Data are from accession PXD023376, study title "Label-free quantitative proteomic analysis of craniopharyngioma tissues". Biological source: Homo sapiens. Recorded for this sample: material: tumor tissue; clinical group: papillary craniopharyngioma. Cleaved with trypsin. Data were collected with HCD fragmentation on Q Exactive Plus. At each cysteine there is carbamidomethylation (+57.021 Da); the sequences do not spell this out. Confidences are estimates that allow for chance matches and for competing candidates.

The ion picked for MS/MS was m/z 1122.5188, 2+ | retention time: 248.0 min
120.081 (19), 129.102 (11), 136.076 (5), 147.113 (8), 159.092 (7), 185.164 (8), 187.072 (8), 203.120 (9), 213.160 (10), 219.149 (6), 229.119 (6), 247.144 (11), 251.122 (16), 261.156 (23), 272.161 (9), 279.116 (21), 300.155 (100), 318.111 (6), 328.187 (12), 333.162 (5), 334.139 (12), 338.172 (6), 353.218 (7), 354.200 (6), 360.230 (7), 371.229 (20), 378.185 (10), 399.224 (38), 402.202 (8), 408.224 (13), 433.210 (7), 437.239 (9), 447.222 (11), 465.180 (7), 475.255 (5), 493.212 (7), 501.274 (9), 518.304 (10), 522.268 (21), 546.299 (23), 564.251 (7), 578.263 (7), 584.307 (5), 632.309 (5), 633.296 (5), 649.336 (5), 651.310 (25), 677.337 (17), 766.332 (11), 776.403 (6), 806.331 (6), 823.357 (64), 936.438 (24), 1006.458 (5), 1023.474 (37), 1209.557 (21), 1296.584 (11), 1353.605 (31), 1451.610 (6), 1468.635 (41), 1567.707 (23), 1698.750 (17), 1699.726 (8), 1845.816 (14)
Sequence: ADLVFMVDGSWSIGDENFNK (almost certain, 99%)
Elemental formula: C100H146N24O33S
Calculated monoisotopic mass: 2243.0205 Da
Backbone bonds with an ion: 18 of 19
Source protein: Collagen alpha-1(XIV) chain (COL14A1, Q05707)
Location: 1031-1050
Species: Homo sapiens
Identified fragments: 300.155: b3, 823.357: y7, 1468.635: y13, 399.224: b4, 1023.474: y9, 1353.605: y12, 651.310: y5, 936.438: y8, 1567.707: y14, 546.299: b5, 261.156: y2, 1209.557: y10, 279.116: internal-FM, 522.268: y4, 371.229: a4, 120.081: imm. F, 1698.750: y15, 677.337: b6, 251.122: internal-FM-CO, 1845.816: y16, 408.224: y3, 328.187: internal-DLV, 766.332: y6, 247.144: internal-VF, 1296.584: y11, 129.102: y1-H2O, 378.185: internal-VFM, 213.160: internal-LV, 272.161: a3, 185.164: internal-LV-CO, 147.113: y1, 187.072: b2, 360.230: internal-LVF, 159.092: imm. W, 493.212: internal-FMVD, 776.403: b7, 229.119: internal-DL, 806.331: y7-NH3, 1451.610: y13-NH3, 219.149: internal-VF-CO, 475.255: internal-DLVF, 649.336: a6, 1006.458: y9-NH3, 633.296: y5-H2O